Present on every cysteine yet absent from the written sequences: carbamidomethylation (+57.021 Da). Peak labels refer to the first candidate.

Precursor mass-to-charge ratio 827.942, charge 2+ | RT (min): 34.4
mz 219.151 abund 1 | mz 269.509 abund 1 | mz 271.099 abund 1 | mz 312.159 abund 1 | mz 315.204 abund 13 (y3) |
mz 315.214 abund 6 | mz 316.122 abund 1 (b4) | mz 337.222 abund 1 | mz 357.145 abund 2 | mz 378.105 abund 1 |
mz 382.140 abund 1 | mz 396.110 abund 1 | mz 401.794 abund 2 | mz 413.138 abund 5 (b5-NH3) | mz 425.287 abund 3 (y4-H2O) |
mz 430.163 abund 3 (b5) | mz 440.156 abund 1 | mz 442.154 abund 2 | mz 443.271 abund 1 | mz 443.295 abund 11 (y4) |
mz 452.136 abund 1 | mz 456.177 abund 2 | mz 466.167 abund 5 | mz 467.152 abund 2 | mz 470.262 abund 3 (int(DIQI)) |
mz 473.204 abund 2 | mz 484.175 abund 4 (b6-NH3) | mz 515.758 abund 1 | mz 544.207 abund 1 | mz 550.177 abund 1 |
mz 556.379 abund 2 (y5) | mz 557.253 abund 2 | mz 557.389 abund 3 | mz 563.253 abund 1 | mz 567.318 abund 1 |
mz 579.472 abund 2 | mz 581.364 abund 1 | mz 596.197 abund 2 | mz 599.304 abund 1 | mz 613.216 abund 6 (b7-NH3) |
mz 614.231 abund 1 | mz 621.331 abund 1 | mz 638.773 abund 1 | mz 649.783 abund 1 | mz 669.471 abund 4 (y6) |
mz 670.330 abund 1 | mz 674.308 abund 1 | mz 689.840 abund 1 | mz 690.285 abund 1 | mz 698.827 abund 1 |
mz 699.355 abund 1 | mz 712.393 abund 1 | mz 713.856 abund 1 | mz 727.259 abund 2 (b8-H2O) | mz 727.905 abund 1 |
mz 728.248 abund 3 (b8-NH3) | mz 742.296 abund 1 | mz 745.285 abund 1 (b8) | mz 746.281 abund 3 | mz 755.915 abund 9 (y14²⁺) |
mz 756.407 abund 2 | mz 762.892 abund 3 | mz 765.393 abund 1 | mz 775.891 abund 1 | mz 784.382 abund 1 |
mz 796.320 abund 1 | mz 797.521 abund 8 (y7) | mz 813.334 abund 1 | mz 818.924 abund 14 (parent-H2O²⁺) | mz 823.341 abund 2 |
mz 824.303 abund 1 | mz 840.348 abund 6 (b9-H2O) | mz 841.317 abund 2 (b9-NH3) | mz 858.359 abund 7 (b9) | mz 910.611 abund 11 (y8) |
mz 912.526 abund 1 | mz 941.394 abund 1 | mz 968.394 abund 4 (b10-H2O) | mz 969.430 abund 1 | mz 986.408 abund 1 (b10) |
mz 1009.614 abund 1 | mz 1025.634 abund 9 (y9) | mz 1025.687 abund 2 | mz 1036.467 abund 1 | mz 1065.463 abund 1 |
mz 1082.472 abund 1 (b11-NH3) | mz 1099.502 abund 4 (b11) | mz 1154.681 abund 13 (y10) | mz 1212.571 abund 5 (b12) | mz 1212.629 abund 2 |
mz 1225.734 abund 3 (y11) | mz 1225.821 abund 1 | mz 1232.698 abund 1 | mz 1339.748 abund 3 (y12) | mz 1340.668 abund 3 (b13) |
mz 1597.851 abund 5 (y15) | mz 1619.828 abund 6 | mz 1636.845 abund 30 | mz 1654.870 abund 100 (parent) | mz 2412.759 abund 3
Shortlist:
* GSGNNAEDIQILKPAK | 99%
Modifications: none
Matched intensity: 66%
Backbone bonds with an ion: 12 of 15
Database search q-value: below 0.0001
Measured neutral mass: 1653.869 Da

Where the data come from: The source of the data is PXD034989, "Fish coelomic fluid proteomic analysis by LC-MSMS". Digestion: trypsin. Source instrument: timsTOF Pro.